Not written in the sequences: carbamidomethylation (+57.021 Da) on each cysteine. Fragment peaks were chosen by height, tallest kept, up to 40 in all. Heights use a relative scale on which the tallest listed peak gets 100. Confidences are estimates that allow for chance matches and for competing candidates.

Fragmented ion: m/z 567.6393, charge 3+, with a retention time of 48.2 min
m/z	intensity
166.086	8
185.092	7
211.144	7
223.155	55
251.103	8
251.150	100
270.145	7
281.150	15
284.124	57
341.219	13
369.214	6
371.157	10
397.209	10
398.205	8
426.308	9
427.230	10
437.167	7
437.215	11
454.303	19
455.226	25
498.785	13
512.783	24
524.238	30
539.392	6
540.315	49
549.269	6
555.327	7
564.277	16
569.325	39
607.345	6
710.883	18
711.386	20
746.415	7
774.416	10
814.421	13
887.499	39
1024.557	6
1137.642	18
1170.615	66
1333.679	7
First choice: HLPTLDHPIIPADYV
Est. probability: 80%
Alternative assignments: nothing close
Assigned peaks:
166.086	8	unassigned
185.092	7	unassigned
211.144	7	int. LP
223.155	55	a2+
251.103	8	unassigned
251.150	100	b2+
270.145	7	unassigned
281.150	15	y2+
284.124	57	int. PAD
341.219	13	unassigned
369.214	6	unassigned
371.157	10	unassigned
397.209	10	int. IPAD
398.205	8	unassigned
426.308	9	unassigned
427.230	10	unassigned
437.167	7	unassigned
437.215	11	unassigned
454.303	19	unassigned
455.226	25	unassigned
498.785	13	unassigned
512.783	24	b9++
524.238	30	unassigned
539.392	6	unassigned
540.315	49	unassigned
549.269	6	unassigned
555.327	7	unassigned
564.277	16	int. PTLDH
569.325	39	b10++
607.345	6	int. PIIPAD
710.883	18	b13++
711.386	20	b13++ 13C
746.415	7	unassigned
774.416	10	unassigned
814.421	13	b7+
887.499	39	unassigned
1024.557	6	b9+
1137.642	18	b10+
1170.615	66	unassigned
1333.679	7	unassigned

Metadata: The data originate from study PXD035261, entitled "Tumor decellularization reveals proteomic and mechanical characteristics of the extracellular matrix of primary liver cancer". Sample source (organism): Homo sapiens. Proteolysis was carried out with trypsin. Spectra were acquired by HCD fragmentation; the instrument was Orbitrap Fusion Lumos.